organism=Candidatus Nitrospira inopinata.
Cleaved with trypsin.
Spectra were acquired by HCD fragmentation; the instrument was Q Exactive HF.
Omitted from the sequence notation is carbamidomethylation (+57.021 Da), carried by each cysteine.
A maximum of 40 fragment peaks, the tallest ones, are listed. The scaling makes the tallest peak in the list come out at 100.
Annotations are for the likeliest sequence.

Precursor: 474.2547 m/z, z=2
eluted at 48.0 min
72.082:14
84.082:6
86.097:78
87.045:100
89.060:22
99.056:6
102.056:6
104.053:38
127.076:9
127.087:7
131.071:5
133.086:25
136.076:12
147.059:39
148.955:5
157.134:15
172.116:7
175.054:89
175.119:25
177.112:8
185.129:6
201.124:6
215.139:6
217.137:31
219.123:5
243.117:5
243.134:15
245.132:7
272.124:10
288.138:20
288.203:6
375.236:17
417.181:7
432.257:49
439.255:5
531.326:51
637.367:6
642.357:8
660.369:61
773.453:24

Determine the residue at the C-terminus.
Arginine, written R.

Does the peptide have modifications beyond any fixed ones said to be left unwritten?
Affirmative: carbamylation on the N-terminus.

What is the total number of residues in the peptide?
Its length is 8 residues.

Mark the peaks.
y1 +R 175.119 | y2 +L 288.203 | y3 +S 375.236 | y4 +G 432.257 | y5 +V 531.326 | y6 +E 660.369 | y7 +I 773.453 | b1 +(+43.01)-M 175.054 | b2 +I 288.138 | b3 +E 417.181 | y6-H2O 642.357 | a1 147.059 | internal-SL 201.124 | internal-IE-CO 215.139 | internal-IE 243.134 | imm. V 72.082 | imm. L/I 86.097 | imm. E 102.056 | imm. M 104.053

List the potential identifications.
(+43.01)-MIEVGSLR 0.90

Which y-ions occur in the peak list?
y1, y2, y3, y4, y5, y6 and y7.

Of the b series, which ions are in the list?
b1, b2 and b3.